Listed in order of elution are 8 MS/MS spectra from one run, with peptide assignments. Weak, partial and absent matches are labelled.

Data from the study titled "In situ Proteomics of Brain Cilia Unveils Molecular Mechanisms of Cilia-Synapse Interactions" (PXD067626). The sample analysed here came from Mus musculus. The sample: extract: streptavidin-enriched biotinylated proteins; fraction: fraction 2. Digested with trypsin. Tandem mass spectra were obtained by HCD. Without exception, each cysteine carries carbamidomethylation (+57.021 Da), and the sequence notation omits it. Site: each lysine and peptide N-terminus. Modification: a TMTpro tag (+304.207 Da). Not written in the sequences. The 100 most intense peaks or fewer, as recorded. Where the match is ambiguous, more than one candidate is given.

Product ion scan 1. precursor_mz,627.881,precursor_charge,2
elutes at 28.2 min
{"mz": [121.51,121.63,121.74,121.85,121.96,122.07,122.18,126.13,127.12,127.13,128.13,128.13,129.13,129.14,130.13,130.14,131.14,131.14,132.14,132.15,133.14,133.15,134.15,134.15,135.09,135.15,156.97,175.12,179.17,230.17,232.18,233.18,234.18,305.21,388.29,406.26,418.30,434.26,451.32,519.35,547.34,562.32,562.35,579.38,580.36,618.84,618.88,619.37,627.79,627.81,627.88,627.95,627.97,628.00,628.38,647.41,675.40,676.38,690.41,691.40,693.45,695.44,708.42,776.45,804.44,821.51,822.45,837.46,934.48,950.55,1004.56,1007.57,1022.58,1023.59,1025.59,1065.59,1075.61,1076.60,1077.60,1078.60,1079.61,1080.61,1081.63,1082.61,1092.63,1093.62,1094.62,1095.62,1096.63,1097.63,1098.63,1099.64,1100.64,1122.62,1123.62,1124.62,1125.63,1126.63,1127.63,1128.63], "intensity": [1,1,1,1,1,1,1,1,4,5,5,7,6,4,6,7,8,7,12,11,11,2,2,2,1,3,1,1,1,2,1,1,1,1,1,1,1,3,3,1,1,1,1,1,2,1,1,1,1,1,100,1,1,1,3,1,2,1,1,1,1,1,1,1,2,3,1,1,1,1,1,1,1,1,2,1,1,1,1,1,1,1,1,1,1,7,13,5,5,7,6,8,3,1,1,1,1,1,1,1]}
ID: no reliable match

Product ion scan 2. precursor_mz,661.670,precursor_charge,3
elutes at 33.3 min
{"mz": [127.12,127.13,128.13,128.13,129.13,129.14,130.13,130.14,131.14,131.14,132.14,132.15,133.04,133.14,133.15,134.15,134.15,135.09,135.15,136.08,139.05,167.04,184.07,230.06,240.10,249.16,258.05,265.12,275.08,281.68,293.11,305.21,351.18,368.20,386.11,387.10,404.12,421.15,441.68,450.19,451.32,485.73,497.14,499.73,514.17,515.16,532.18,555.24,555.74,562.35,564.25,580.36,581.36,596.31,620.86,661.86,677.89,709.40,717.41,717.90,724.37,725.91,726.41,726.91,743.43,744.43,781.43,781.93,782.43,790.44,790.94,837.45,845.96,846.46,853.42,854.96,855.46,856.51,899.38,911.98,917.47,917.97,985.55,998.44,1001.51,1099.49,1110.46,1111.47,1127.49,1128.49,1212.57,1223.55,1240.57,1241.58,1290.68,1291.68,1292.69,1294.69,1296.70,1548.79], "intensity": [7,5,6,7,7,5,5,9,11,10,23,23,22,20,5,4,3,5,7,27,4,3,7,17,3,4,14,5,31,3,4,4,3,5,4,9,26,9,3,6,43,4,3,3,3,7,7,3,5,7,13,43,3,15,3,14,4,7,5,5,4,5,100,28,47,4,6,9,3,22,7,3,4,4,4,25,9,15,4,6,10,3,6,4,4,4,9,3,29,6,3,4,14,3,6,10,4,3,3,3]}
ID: no confident match

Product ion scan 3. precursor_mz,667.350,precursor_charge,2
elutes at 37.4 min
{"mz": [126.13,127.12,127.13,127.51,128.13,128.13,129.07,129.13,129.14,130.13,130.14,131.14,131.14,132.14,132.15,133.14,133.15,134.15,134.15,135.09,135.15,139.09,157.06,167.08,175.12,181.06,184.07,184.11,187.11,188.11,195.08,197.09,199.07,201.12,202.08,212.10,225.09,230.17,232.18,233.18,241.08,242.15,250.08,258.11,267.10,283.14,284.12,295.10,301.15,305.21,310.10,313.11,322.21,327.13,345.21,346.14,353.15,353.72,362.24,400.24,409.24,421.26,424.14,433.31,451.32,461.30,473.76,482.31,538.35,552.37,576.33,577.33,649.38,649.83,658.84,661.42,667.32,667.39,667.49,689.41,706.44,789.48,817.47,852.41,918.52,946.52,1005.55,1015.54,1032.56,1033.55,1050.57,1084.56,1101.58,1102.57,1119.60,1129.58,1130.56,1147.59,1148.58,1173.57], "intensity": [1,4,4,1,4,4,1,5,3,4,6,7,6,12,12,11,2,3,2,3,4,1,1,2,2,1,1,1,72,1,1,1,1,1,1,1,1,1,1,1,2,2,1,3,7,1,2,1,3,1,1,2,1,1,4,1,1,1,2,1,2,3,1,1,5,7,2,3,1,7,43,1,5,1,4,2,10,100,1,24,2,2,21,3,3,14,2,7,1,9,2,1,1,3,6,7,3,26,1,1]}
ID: unassigned

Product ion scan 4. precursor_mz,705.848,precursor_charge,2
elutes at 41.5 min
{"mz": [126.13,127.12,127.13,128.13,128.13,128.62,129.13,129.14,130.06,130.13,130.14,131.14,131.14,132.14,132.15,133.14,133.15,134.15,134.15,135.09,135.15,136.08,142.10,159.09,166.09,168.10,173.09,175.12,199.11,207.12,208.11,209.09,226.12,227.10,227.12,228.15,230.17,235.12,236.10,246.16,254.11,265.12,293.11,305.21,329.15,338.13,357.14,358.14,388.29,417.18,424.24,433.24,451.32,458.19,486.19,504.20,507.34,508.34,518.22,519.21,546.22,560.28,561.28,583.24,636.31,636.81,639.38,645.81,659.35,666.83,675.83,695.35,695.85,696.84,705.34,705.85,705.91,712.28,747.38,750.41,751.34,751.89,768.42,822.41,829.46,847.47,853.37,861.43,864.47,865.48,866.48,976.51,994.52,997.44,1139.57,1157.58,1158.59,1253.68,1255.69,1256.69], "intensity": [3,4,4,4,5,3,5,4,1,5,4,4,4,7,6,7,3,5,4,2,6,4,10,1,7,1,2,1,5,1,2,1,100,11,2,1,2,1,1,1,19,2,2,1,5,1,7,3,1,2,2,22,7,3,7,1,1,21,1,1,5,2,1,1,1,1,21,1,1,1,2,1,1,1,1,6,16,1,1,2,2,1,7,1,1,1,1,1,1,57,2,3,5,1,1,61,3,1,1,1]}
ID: no peptide assigned

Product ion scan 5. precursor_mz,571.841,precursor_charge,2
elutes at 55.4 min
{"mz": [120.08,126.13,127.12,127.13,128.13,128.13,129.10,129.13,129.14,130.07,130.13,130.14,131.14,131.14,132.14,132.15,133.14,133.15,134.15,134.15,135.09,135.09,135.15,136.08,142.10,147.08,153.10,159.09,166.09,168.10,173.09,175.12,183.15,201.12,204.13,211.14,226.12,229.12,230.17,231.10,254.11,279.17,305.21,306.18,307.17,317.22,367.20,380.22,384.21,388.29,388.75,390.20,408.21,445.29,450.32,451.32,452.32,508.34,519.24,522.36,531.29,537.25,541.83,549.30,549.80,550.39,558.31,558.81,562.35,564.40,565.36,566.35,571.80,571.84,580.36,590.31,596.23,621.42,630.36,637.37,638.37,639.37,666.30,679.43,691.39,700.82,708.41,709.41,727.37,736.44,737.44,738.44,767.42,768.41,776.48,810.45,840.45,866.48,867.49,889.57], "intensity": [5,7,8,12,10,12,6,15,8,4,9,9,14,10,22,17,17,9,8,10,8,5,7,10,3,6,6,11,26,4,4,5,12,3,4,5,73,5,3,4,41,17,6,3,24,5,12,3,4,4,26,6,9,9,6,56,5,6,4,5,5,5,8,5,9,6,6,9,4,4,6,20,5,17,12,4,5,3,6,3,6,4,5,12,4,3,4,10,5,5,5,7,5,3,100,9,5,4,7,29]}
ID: none found

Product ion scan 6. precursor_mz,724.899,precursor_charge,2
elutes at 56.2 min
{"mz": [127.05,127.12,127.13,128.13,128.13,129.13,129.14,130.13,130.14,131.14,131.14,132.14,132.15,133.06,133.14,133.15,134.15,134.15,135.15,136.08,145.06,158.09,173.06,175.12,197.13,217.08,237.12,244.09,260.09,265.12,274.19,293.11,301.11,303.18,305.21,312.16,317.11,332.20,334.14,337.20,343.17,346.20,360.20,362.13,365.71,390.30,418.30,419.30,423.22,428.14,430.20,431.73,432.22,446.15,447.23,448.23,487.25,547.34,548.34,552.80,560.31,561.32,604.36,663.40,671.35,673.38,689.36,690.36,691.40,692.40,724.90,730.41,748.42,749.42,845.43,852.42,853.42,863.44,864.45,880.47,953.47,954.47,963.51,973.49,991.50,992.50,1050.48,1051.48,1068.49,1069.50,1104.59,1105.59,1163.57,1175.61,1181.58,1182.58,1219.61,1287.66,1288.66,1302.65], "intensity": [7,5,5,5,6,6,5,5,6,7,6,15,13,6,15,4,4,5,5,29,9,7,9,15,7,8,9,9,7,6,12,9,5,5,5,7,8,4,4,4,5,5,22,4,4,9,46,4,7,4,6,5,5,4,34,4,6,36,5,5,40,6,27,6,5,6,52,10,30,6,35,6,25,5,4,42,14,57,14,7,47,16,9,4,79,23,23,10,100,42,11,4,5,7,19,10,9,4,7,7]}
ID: unassigned

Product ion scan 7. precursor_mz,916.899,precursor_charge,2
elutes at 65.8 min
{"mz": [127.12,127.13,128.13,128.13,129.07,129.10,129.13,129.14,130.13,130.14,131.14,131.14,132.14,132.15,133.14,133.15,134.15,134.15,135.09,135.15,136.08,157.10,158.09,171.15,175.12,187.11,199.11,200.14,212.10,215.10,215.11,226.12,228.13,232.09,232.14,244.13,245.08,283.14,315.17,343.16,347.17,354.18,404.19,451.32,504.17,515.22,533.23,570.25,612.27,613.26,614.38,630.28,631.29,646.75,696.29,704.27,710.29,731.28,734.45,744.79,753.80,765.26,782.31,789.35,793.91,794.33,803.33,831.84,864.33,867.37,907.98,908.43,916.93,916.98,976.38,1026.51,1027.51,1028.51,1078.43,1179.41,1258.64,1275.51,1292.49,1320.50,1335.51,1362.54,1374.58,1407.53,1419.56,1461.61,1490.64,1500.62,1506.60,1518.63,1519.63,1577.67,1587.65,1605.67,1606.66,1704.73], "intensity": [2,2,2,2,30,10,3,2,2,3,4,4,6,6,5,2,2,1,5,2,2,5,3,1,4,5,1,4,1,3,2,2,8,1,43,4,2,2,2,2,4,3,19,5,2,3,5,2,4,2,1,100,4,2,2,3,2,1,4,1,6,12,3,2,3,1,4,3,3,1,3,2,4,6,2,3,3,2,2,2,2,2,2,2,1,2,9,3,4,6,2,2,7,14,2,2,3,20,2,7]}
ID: not identified

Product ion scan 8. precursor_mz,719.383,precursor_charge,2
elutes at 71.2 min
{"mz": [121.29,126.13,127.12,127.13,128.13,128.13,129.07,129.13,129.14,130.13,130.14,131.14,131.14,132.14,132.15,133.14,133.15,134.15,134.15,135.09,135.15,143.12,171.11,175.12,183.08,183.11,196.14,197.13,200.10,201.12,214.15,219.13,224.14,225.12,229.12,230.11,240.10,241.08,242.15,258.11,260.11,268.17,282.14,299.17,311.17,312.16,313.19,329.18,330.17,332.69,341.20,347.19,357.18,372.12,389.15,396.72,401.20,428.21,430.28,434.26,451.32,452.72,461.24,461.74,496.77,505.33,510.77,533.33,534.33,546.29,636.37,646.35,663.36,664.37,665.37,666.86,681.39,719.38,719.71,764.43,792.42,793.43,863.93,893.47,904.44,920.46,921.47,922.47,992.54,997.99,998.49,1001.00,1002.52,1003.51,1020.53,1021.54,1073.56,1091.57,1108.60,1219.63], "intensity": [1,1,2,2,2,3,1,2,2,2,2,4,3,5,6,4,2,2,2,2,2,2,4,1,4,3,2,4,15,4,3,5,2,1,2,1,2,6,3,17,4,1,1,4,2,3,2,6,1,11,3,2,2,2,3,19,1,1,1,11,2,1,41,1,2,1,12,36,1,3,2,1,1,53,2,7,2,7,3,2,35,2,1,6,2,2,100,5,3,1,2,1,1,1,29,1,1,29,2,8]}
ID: no confident match